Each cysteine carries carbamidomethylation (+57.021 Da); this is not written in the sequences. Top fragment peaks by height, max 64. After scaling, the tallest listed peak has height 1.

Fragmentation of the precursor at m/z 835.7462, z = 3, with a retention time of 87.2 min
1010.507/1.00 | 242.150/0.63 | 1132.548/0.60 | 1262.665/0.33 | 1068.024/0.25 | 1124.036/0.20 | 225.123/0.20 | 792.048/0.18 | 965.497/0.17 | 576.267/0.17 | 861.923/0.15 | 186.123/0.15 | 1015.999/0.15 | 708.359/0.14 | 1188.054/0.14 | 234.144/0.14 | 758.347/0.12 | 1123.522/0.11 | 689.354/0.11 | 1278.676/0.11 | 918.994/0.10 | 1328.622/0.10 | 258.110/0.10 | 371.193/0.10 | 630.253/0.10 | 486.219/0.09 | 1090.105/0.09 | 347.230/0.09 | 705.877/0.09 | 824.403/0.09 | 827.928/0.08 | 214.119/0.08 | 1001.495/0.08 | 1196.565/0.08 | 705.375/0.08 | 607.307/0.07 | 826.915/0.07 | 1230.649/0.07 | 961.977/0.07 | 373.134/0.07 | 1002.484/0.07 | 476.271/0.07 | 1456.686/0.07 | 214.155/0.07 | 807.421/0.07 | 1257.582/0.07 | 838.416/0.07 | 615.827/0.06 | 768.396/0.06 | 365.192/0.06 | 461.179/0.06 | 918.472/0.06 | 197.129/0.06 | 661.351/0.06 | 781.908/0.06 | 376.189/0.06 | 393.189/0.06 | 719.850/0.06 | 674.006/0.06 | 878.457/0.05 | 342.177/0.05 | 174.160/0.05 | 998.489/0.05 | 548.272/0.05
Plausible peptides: {"IQEDPSLCGDKPSISAVTMELSK": "99%"}
PTMs: only the fixed ones
Precursor mass error: +1.2 ppm
Explained intensity: 65%
Backbone bonds with an ion: 17 of 22
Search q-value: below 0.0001
Assignments:
1010.507/1.00 = y19²⁺ | 242.150/0.63 = b2 | 1132.548/0.60 = y21²⁺ | 1262.665/0.33 = y12 | 1068.024/0.25 = y20²⁺ | 1124.036/0.20 = y21-NH3²⁺ | 225.123/0.20 = b2-NH3 | 792.048/0.18 = none | 965.497/0.17 = y9 | 576.267/0.17 = none | 861.923/0.15 = y16²⁺ | 186.123/0.15 = none | 1015.999/0.15 = none | 708.359/0.14 = y6 | 1188.054/0.14 = y22-NH3²⁺ | 234.144/0.14 = y2 | 758.347/0.12 = none | 1123.522/0.11 = y21-H2O²⁺ | 689.354/0.11 = none | 1278.676/0.11 = none | 918.994/0.10 = none | 1328.622/0.10 = none | 258.110/0.10 = internal-QE | 371.193/0.10 = b3 | 630.253/0.10 = internal-PSLCGD | 486.219/0.09 = b4 | 1090.105/0.09 = none | 347.230/0.09 = y3 | 705.877/0.09 = none | 824.403/0.09 = none | 827.928/0.08 = none | 214.119/0.08 = none | 1001.495/0.08 = y19-H2O²⁺ | 1196.565/0.08 = y22²⁺ | 705.375/0.08 = none | 607.307/0.07 = y5 | 826.915/0.07 = none | 1230.649/0.07 = none | 961.977/0.07 = y18²⁺ | 373.134/0.07 = internal-QED | 1002.484/0.07 = none | 476.271/0.07 = y4 | 1456.686/0.07 = none | 214.155/0.07 = a2 | 807.421/0.07 = y7 | 1257.582/0.07 = none | 838.416/0.07 = none | 615.827/0.06 = none | 768.396/0.06 = none | 365.192/0.06 = none | 461.179/0.06 = internal-CGDK | 918.472/0.06 = y17²⁺ | 197.129/0.06 = none | 661.351/0.06 = none | 781.908/0.06 = y15²⁺ | 376.189/0.06 = none | 393.189/0.06 = none | 719.850/0.06 = none | 674.006/0.06 = none | 878.457/0.05 = y8 | 342.177/0.05 = none | 174.160/0.05 = none | 998.489/0.05 = none | 548.272/0.05 = none

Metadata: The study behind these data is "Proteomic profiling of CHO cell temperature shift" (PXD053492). The sample comes from Cricetulus griseus. Recorded for this sample: strain: CHO-K1 (monoclonal antibody producing); material: cells; medium: SFM-II; treatment: 37 °C (no shift). Protein cleavage by trypsin. MS/MS on Orbitrap Eclipse, fragmentation by HCD.